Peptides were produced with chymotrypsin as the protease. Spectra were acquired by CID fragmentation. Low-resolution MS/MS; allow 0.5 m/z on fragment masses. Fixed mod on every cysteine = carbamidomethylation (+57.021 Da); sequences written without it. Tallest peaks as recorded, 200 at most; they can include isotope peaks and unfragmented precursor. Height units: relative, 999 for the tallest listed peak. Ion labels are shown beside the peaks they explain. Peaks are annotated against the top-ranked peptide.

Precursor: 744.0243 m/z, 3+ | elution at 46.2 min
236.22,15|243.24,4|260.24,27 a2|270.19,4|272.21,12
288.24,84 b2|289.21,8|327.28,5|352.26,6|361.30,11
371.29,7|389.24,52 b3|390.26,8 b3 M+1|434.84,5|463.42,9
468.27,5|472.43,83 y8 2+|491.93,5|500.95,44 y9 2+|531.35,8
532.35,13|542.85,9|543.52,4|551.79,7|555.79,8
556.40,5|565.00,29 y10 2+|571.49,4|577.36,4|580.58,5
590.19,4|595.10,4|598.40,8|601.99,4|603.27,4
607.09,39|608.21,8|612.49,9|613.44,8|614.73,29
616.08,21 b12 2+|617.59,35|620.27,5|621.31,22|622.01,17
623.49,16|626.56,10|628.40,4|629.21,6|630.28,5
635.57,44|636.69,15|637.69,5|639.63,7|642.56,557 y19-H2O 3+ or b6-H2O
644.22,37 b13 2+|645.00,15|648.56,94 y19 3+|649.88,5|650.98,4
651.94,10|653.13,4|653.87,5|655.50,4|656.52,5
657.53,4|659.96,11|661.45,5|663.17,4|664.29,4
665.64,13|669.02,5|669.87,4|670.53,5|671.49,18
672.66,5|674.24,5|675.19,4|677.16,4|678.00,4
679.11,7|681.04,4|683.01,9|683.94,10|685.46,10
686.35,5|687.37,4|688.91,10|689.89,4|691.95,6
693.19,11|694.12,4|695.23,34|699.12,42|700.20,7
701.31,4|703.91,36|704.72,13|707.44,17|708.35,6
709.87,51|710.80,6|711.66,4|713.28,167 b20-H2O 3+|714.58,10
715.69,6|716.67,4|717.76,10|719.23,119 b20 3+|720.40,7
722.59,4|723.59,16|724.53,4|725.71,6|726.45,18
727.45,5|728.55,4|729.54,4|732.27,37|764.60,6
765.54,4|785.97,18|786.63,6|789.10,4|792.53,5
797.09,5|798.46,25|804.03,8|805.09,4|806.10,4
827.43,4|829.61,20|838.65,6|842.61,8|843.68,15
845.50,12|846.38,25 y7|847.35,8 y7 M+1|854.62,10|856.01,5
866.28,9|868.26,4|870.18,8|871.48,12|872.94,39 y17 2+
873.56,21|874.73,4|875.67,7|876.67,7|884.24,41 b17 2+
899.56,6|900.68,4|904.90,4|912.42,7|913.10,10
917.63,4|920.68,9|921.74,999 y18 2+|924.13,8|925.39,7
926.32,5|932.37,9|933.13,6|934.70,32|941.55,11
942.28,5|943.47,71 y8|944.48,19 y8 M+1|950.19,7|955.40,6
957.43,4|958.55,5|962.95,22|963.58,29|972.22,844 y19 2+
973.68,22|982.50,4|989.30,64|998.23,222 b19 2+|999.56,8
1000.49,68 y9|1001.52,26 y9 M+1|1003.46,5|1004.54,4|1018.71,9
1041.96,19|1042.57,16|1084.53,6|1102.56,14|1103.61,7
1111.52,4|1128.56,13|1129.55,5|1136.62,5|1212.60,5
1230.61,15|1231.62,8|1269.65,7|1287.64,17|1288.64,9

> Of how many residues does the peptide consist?
Number of residues: 21.

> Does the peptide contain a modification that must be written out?
No, none.

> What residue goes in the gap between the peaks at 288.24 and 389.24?
Observed difference: 101.00. Matching residue: threonine (T). Residue mass: 101.05.

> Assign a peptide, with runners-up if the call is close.
- TWTPSSGKSAVQGPPERDLCG | 99%

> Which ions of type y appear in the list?
y7, y8, y9, y10, y17, y18 and y19.

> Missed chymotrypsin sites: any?
Uncut after W2 and L19; total 2.

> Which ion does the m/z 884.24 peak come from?
Identity of m/z 884.24: b17 2+ - the first 17 residues (TWTPSSGKSAVQGPPER), charge 2+.

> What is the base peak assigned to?
What appears at m/z 921.74 is y18 2+, namely the last 18 residues (PSSGKSAVQGPPERDLCG), charge 2+.